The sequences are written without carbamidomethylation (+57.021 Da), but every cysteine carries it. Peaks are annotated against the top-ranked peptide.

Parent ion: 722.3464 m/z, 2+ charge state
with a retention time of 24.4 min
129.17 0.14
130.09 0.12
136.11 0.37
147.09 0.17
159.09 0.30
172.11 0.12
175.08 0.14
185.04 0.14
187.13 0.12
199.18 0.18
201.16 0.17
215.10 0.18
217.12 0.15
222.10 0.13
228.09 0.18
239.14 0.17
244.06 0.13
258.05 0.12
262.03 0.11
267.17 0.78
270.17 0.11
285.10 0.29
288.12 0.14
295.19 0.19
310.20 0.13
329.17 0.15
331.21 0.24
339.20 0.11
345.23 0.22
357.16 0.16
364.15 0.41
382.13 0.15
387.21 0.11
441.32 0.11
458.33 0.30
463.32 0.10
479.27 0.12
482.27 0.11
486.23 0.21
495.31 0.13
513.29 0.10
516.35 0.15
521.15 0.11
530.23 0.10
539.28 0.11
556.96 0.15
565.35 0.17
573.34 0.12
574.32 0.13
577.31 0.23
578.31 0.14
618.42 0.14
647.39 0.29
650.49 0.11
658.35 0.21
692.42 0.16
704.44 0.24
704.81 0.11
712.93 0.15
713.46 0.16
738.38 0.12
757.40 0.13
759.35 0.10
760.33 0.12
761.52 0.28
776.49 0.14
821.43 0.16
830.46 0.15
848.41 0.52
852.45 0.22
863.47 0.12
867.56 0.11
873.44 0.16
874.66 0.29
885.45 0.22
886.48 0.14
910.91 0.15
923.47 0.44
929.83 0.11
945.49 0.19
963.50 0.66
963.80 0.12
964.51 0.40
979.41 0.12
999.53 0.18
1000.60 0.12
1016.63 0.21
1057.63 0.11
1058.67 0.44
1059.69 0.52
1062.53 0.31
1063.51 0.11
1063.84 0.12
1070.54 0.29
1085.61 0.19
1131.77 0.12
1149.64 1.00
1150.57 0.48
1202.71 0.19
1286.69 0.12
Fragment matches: 175.08 y1+, 288.12 y2+, 345.23 y3+, 458.33 y4+, 573.34 y5+, 761.52 y7+, 848.41 y8+, 963.50 y9+, 482.27 y9++, 1062.53 y10+, 1149.64 y11+, 295.19 b2+, 382.13 b3+, 270.17 y2-H2O+, 441.32 y4-NH3+, 830.46 y8-H2O+, 945.49 y9-H2O+, 364.15 b3-H2O+, 267.17 a2+, 713.46 parent-H2O++, 136.11 Y immonium, 1063.51 y10+ iso1, 1150.57 y11+ iso1
Assignment: MYSVDSSTDIGLR [very high, 99%]
Mods: none | Elemental formula: C60H98N16O23S | Theoretical neutral mass: 1442.6711 Da | Mass error: +4.9 ppm | Protein match: Protein pelota homolog (pelA, A9A148) | Order not fixed by the main ion series: M1-Y2, S7-T8

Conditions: Taxonomy: Nitrosopumilus maritimus SCM1. Enzymatic digestion was performed using trypsin. Note that the instrument was Orbitrap Fusion. Fragment m/z values are accurate only to about 0.5.